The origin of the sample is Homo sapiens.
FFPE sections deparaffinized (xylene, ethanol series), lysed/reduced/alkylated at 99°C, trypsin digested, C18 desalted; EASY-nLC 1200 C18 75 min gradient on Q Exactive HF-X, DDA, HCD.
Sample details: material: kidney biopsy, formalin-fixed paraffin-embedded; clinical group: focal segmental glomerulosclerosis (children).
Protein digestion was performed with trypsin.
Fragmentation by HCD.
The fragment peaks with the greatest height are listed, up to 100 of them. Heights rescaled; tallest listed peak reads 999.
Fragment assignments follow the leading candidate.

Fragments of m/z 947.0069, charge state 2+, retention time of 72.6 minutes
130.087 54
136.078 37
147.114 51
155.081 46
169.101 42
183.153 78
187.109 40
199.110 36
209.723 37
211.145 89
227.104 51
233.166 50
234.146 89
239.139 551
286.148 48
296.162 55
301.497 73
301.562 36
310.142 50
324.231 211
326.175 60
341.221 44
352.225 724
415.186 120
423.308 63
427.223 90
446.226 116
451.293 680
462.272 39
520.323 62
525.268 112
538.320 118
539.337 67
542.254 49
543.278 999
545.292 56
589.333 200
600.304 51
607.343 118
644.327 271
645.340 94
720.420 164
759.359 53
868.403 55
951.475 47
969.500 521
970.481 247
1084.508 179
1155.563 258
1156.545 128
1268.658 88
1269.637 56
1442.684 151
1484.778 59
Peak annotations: 130.087 (y1-NH3), 147.114 (y1), 187.109 (internal-VS), 199.110 (internal-TP), 211.145 (a2), 234.146 (y2), 239.139 (b2), 296.162 (internal-TPP), 310.142 (internal-PPD), 324.231 (a3), 326.175 (internal-DPL), 352.225 (b3), 427.223 (internal-PLDT), 446.226 (y4), 451.293 (b4), 520.323 (b5-H2O), 525.268 (y5-H2O), 538.320 (b5), 543.278 (y5), 607.343 (b6-H2O), 644.327 (y6), 720.420 (b7-H2O), 759.359 (y7), 951.475 (y9-H2O), 969.500 (y9), 1084.508 (y10), 1155.563 (y11), 1268.658 (y12), 1442.684 (y14)
Likeliest peptide: [Formyl]-IPIVSSLADPLDTPPDSK
Reliability: probable, 90%
PTMs: formylation on the N-terminus
Molecular formula: C84H137N19O30
Precursor error: +11.3 ppm
Share of listed intensity explained: 77%
Precursor neutral mass: 1891.999 Da